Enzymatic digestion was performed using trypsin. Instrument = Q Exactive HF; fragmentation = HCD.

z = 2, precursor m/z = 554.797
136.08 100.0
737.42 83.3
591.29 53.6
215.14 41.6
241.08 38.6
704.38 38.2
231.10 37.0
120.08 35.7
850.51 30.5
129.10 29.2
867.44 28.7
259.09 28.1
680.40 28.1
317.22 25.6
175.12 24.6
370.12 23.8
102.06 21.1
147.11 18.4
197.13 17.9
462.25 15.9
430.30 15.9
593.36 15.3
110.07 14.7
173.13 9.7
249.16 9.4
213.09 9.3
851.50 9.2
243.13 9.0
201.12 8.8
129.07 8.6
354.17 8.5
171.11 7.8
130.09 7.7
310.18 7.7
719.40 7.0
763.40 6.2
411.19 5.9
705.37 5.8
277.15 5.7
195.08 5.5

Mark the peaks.
| m/z | ion |
|---|---|
| 147.11 | y1+ |
| 317.22 | y3+ |
| 430.30 | y4+ |
| 593.36 | y5+ |
| 680.40 | y6+ |
| 737.42 | y7+ |
| 259.09 | b2+ |
| 129.10 | y1-H2O+ |
| 130.09 | y1-NH3+ |
| 241.08 | b2-H2O+ |
| 354.17 | b3-H2O+ |
| 411.19 | b4-H2O+ |
| 102.06 | a1+ |
| 231.10 | a2+ |
| 171.11 | internal LG |
| 215.14 | internal EL-CO |
| 243.13 | internal EL |
| 249.16 | internal YL-CO |
| 277.15 | internal YL |
| 136.08 | imm. Y |

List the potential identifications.
EELGSYLGLK
Confidence: almost certain, 99%

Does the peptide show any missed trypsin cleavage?
The peptide contains none.

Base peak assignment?
The ion at m/z 136.08 is imm. Y, corresponding to the immonium ion of tyrosine.